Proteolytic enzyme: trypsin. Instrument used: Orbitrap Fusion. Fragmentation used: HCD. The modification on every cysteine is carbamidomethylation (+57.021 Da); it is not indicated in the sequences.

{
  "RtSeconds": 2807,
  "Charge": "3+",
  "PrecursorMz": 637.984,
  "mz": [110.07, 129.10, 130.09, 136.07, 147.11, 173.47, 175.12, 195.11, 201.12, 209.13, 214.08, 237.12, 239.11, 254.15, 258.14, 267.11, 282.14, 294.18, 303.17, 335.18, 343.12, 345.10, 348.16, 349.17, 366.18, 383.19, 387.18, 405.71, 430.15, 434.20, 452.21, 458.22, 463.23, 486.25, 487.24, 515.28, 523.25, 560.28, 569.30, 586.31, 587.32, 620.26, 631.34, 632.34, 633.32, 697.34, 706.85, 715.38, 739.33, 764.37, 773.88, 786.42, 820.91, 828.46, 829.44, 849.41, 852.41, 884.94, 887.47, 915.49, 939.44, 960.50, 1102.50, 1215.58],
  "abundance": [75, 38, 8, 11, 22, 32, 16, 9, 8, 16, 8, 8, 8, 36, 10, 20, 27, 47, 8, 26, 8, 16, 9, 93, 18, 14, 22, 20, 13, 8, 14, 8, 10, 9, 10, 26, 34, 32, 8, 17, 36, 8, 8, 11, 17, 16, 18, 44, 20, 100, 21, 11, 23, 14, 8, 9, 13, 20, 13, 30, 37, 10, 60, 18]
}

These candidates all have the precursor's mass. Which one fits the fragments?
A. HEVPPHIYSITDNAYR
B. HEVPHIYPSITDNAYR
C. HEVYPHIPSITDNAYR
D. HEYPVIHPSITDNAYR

Select A (HEVPPHIYSITDNAYR). Ion types: b and y; matched: 15 for A, 9 for B, 8 for C and 6 for D.

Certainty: very strong
Marked peaks:
  110.07 Imm-H
  136.07 Imm-Y
  175.12 y1
  239.11 a2
  267.11 b2
  294.18 internal VPP
  348.16 b3-H2O
  349.17 b6++
  366.18 b3
  405.71 b7++
  463.23 b4
  487.24 b8++
  523.25 y4
  560.28 b5
  697.34 b6
  739.33 y6
  773.88 y13++
  852.41 y7
  939.44 y8
  1102.50 y9
  1215.58 y10